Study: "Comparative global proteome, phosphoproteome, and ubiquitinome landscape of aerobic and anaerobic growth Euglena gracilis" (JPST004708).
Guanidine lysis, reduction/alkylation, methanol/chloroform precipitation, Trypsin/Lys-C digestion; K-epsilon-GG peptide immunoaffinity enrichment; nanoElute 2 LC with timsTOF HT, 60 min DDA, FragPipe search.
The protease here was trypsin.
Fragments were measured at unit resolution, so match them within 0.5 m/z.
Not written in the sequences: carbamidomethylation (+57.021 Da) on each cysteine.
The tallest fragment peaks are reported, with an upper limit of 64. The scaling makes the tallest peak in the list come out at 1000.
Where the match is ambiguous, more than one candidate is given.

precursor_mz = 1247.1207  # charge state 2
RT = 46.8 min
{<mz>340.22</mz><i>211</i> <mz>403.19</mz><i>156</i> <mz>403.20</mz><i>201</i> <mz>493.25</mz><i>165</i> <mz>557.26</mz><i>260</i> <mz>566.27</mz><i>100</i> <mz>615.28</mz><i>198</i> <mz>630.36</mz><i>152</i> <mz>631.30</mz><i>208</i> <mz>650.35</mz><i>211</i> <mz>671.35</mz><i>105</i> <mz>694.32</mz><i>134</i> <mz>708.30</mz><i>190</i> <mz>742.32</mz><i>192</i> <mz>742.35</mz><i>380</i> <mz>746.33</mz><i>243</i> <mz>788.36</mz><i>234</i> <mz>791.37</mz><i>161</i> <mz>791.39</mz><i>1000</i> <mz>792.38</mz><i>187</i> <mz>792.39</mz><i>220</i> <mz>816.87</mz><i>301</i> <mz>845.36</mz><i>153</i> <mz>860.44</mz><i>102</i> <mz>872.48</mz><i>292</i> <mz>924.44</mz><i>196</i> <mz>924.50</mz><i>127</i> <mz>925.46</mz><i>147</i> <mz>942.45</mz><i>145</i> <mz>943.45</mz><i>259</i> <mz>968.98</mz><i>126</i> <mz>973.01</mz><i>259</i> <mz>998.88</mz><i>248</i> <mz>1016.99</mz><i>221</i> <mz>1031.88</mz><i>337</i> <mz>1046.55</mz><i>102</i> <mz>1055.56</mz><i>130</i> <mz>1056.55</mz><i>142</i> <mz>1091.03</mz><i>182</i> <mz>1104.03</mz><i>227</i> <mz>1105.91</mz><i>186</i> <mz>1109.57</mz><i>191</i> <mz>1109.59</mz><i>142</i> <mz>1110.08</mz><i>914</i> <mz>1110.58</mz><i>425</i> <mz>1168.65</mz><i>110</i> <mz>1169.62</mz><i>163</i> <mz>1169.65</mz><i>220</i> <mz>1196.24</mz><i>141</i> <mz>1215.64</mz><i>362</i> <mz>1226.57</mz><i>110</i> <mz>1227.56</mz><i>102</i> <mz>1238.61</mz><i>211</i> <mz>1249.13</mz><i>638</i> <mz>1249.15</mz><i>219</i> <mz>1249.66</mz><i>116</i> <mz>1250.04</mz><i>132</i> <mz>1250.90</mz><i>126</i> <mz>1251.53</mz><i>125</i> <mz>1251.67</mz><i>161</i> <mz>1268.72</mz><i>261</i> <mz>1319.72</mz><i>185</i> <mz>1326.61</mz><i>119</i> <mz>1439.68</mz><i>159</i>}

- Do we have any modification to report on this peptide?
  Yes. Modification list: oxidation on M3 and oxidation on M15.

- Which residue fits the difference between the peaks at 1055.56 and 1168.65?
  A residue mass of 113.08, that of leucine or isoleucine (L/I), matches the observed gap of 113.09.

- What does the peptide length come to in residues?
  23 residues in total.

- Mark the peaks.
  403.20 is y3 +DIR; 566.27 is y4 +Y; 694.32 is y5 +Q; 791.39 is y6 +P; 1226.57 is y10; 968.98 is y17^2; 1110.08 is y20^2 +PAL; 557.26 is b6; 742.35 is b8 +QG; 942.45 is b10 +SI; 1055.56 is b11 +L; 1168.65 is b12 +L; 924.44 is b10-18; 1249.66 is b13-18; 792.38 is y6 13C; 1227.56 is y10 13C

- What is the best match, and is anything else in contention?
  AGM(ox)PALQGSILLVSM(ox)SNPQYDIR
Reliability: 99%
Runners-up: none close